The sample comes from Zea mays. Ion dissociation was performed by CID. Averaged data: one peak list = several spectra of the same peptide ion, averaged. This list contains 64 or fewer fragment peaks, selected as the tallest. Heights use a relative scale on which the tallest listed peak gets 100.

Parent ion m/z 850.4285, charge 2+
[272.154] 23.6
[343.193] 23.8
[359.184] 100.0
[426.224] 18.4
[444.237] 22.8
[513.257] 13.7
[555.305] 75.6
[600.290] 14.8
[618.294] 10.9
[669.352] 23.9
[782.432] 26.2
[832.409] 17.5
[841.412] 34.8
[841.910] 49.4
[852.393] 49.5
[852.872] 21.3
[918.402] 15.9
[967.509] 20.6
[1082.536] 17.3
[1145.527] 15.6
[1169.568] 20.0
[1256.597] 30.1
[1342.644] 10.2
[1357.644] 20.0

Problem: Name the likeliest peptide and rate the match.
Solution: SALATSSDGQLNPVPDK
Estimated probability: 0.99

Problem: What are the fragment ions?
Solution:
m/z 272.154: b3
m/z 343.193: b4
m/z 359.184: y3
m/z 426.224: b5-H2O
m/z 444.237: b5
m/z 513.257: b6-H2O
m/z 555.305: y5
m/z 600.290: b7-H2O
m/z 618.294: b7
m/z 669.352: y6
m/z 782.432: y7
m/z 841.412: parent-H2O++
m/z 841.910: parent-NH3++
m/z 918.402: b10
m/z 967.509: y9
m/z 1082.536: y10
m/z 1145.527: b12
m/z 1169.568: y11
m/z 1256.597: y12
m/z 1357.644: y13

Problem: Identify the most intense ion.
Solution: You are looking at y3 at m/z 359.184, which corresponds to the last 3 residues (PDK), charge 1+.

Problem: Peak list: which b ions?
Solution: b3, b4, b5, b7, b10 and b12.

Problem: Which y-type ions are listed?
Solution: y3, y5, y6, y7, y9, y10, y11, y12 and y13.

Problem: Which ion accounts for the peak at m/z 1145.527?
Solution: The peak at m/z 1145.527 is assigned to b12, which represents the first 12 residues (SALATSSDGQLN), charge 1+.